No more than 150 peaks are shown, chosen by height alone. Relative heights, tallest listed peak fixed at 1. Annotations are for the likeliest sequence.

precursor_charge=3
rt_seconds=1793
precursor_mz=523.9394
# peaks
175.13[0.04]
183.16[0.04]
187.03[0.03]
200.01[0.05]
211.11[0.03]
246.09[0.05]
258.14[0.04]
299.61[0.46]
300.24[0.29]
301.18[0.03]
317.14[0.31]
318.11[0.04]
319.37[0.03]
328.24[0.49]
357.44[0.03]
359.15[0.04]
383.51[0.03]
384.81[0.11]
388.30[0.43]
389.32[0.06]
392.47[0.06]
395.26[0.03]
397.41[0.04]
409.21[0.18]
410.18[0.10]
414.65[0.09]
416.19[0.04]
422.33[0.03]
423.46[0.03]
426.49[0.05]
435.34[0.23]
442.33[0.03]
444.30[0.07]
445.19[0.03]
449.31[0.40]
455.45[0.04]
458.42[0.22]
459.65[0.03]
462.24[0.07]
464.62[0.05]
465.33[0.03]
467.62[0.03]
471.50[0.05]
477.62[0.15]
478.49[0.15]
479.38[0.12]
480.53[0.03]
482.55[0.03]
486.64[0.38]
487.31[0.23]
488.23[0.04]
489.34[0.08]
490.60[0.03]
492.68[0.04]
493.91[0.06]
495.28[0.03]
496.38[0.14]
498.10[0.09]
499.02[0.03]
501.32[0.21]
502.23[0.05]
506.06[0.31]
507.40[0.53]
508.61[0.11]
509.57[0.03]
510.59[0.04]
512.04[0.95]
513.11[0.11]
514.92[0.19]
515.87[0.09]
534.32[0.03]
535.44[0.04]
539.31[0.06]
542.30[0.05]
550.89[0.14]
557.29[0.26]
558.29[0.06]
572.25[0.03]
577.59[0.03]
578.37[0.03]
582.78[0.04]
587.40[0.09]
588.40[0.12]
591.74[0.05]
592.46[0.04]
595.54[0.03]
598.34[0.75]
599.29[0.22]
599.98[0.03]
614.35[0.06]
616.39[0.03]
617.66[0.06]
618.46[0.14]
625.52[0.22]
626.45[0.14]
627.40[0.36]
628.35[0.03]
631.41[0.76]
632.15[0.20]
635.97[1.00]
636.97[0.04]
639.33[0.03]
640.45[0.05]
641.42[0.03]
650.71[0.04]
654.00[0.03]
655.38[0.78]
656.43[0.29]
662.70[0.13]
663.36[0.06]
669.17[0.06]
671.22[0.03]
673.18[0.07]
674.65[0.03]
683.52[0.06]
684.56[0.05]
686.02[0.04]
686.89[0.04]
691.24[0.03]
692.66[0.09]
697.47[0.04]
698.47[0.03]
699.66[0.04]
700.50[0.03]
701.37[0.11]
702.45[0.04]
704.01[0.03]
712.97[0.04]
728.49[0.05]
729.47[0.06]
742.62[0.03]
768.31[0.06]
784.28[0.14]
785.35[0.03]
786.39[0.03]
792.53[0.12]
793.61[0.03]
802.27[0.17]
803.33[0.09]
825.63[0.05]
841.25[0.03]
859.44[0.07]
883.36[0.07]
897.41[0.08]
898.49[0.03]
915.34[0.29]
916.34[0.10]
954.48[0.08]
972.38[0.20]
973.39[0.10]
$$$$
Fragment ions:
175.13  y1+
187.03  b2+
246.09  y2+
299.61  y6++
317.14  y3+
328.24  y7++
384.81  y8++
388.30  y4+
389.32  y4+ M+1
435.34  y9++
449.31  b9-H2O++
458.42  b9++
486.64  b10++
501.32  y5+
502.23  y5+ M+1
507.40  y11++
557.29  b5+
558.29  b5+ M+1
587.40  y12++
598.34  y6+
599.29  y6+ M+1
614.35  b6+
618.46  b13-H2O++
627.40  b13++
635.97  y13++
655.38  y7+
656.43  y7+ M+1
662.70  b14++
692.66  y14++
701.37  b7+
702.45  b7+ M+1
784.28  b8-H2O+
785.35  b8-H2O+ M+1
802.27  b8+
803.33  b8+ M+1
897.41  b9-H2O+
898.49  b9-H2O+ M+1
915.34  b9+
916.34  b9+ M+1
972.38  b10+
973.39  b10+ M+1
Likeliest peptide: ADLPC[Carbamidomethyl]GSTIGPLAAAR, 0.99
Modifications: carbamidomethylation on C5; Elemental formula: C66H112N20O22S; Calculated mass: 1568.7981 Da; Bonds covered: 14 of 15; From protein: Probable M18 family aminopeptidase 2 (apeB, P9WHT1); Neutral mass: 1568.796 Da

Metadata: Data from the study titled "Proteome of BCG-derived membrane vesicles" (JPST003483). The sample was obtained from Mycobacterium tuberculosis variant bovis BCG. The sample: strain: BCG; material: membrane vesicles; extract: SDS-PAGE in-gel tryptic digest. Protease used: trypsin. Mass spectrometer used: LTQ Orbitrap Velos Pro. Expect fragment mass errors of up to 0.5 m/z.